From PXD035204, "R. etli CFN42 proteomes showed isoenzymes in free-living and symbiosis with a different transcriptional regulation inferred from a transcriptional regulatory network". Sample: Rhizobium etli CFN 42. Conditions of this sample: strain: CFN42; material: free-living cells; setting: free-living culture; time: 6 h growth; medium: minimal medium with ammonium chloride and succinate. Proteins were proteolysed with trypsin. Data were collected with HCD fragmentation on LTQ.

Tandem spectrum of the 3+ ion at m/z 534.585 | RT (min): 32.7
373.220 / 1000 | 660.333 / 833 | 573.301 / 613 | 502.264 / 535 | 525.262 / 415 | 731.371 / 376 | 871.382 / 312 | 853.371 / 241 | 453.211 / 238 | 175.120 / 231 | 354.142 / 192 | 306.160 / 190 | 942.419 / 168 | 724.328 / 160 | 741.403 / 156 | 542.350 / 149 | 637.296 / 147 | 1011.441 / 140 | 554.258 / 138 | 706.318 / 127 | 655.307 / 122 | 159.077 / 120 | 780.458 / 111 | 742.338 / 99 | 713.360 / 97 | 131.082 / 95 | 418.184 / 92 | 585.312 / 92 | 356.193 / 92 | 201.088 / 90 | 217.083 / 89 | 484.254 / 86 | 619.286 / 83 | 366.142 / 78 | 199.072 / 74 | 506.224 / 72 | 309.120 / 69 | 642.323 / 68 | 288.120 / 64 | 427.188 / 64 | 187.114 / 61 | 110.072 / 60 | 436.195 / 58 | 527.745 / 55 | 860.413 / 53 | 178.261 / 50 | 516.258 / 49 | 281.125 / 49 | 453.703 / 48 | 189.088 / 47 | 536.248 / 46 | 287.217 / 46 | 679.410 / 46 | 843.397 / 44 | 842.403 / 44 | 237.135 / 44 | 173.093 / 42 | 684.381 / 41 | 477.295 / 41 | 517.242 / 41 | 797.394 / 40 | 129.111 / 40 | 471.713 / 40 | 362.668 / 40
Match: SEHVTTSEASAEPTR - 0.99
Monoisotopic mass: 1600.7329 Da; Explained intensity: 77%; Backbone bonds with an ion: 12 of 14; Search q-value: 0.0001; Source protein: Ubiquinol-cytochrome c reductase iron-sulfur subunit (fbcF, Q2K5T1); Organism: Rhizobium etli; Observed mass: 1600.733 Da
Fragment annotation: imm. H at 110.072, AS-CO internal at 131.082, AS internal at 159.077, EA-CO internal at 173.093, y1 at 175.120, y3²⁺ at 187.114, a2 at 189.088, b2-H2O at 199.072, EA internal at 201.088, b2 at 217.083, HV internal at 237.135, SEA internal at 288.120, b3 at 354.142, y3-NH3 at 356.193, b7-H2O²⁺ at 362.668, y3 at 373.220, b8-H2O²⁺ at 427.188, b8²⁺ at 436.195, b4 at 453.211, b9²⁺ at 471.713, y4-H2O at 484.254, y4 at 502.264, b10-H2O²⁺ at 506.224, b5-H2O at 536.248, b5 at 554.258, y5 at 573.301, b6-H2O at 637.296, y6-H2O at 642.323, b6 at 655.307, y6 at 660.333, y7-H2O at 713.360, b7-H2O at 724.328, y7 at 731.371, b7 at 742.338, y8-H2O at 842.403, b8-H2O at 853.371, y8 at 860.413, b8 at 871.382, b9 at 942.419, b10-H2O at 1011.441